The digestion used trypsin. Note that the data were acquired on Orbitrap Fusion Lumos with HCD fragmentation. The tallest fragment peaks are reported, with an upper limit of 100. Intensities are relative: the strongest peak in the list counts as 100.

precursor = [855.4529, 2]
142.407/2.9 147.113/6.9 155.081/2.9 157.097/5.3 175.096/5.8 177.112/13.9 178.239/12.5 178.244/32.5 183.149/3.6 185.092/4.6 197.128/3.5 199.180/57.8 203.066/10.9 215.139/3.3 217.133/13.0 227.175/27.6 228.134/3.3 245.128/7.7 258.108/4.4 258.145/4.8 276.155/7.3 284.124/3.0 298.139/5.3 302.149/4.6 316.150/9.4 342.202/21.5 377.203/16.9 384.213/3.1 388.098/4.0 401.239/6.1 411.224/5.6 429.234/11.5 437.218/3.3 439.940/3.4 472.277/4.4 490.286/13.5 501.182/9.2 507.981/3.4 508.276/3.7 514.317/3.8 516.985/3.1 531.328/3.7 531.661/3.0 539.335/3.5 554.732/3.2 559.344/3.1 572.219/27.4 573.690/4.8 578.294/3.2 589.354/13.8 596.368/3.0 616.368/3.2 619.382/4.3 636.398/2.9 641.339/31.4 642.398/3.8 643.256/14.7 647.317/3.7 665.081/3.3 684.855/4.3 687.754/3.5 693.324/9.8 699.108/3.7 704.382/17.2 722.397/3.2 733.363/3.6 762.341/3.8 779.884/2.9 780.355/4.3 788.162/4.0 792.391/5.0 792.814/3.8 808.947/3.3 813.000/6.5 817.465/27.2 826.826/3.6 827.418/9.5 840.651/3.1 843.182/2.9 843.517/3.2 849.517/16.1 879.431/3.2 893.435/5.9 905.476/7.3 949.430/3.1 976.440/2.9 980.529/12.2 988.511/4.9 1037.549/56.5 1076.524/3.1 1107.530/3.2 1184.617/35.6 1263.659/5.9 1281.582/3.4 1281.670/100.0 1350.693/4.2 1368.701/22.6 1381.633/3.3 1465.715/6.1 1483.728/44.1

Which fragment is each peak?
y1 = 147.11; y2 = 276.16; y3 = 377.20; y4 = 490.29; y5 = 589.35; y6 = 704.38; y7 = 817.47; y8 = 980.53; y9 = 1037.55; y10 = 1184.62; y11 = 1281.67; y11^2+ = 641.34; y12 = 1368.70; y12^2+ = 684.86; y13 = 1483.73; b2 = 227.18; b3 = 342.20; b4 = 429.23; b8 = 893.44; y2-H2O = 258.15; y4-H2O = 472.28; y11-H2O = 1263.66; y12-H2O = 1350.69; y13-H2O = 1465.72; y13-H2O^2+ = 733.36; b4-H2O = 411.22; b5-H2O = 508.28; b9-H2O = 988.51; a2 = 199.18; a4 = 401.24; int(SP-CO) = 157.10; int(SP) = 185.09; int(LT-H2O) = 197.13; int(DS) = 203.07; int(LT) = 215.14; int(PF-CO) = 217.13; int(PF) = 245.13; int(LDS-H2O) = 298.14; int(PFG) = 302.15; int(LDS) = 316.15; int(PFGYL) = 578.29; int(PFGYLD) = 693.32

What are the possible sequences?
LLDSPFGYLDVLTEK
Estimated probability: 99%

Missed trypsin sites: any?
No missed sites.